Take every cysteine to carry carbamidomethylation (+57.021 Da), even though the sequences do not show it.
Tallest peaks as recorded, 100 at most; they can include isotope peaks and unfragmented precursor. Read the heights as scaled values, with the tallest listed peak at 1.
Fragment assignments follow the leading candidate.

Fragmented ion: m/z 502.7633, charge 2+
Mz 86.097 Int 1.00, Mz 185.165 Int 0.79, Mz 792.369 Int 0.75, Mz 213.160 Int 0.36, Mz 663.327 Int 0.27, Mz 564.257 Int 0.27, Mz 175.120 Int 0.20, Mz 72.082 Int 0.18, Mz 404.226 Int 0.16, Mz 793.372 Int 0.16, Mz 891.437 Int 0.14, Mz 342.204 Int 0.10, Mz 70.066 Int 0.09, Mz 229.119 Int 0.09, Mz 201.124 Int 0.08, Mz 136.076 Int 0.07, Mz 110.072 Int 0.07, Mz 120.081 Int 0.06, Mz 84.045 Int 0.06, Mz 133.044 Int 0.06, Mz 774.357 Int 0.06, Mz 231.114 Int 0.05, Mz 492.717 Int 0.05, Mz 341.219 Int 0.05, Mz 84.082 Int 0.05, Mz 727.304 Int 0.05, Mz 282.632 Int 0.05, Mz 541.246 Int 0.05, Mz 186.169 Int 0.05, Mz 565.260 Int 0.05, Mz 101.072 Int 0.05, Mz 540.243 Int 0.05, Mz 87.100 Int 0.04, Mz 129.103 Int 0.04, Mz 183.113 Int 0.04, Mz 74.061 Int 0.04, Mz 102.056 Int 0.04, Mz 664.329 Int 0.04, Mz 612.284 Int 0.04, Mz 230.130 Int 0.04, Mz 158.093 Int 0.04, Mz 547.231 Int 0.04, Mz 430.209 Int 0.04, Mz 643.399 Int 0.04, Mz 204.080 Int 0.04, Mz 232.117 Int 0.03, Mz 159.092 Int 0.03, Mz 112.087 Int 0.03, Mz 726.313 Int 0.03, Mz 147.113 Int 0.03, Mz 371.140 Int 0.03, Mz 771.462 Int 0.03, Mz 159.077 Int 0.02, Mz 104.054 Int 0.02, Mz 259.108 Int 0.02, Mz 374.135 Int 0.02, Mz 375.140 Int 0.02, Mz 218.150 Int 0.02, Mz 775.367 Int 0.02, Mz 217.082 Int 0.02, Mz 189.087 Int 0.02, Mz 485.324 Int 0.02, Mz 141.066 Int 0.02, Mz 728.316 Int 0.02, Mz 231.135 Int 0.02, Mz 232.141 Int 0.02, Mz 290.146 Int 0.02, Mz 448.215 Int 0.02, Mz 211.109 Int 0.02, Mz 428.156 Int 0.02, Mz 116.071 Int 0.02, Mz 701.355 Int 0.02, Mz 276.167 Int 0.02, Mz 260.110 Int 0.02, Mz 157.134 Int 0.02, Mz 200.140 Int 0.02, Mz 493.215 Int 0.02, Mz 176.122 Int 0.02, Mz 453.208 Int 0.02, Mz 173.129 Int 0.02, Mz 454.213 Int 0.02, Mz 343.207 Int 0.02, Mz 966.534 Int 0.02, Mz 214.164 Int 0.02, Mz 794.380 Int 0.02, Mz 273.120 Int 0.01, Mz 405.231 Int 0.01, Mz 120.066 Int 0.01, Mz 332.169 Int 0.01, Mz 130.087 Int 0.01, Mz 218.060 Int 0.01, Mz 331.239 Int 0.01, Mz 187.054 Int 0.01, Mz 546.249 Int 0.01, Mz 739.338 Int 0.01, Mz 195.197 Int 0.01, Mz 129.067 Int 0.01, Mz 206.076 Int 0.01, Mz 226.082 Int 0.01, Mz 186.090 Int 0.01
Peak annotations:
72.082,immonium V
74.061,immonium T
84.045,immonium E-H2O
86.097,immonium L/I
87.100,immonium L/I M+1
101.072,int GA-CO
102.056,immonium E
112.087,immonium R-NH3
129.067,int GA
133.044,immonium C(cam)
158.093,y1-NH3
175.120,y1
176.122,y1 M+1
185.165,a2
186.169,a2 M+1
201.124,int VE-CO
211.109,int VE-H2O
213.160,b2
214.164,b2 M+1
218.060,int CG
229.119,int VE
276.167,y2
282.632,y5(2+)
332.169,y6(2+)
342.204,b3
343.207,b3 M+1
404.226,y4
405.231,y4 M+1
546.249,y5-H2O
547.231,y5-NH3
564.257,y5
565.260,y5 M+1
663.327,y6
664.329,y6 M+1
774.357,y7-H2O
775.367,y7-H2O M+1
792.369,y7
793.372,y7 M+1
794.380,y7 M+2
891.437,y8
Peptide: IVEVCGATR
Confidence in the match: very high
Monoisotopic mass: 1003.5121 Da
Precursor error: -0.0 ppm
Bond coverage: 7 of 8
Measured neutral mass: 1003.512 Da

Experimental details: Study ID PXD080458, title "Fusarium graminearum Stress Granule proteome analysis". The sample originates from Fusarium graminearum. Conditions of this sample: extract: stress granule-enriched fraction. Cleavage enzyme: trypsin. The instrument in this experiment was Q Exactive.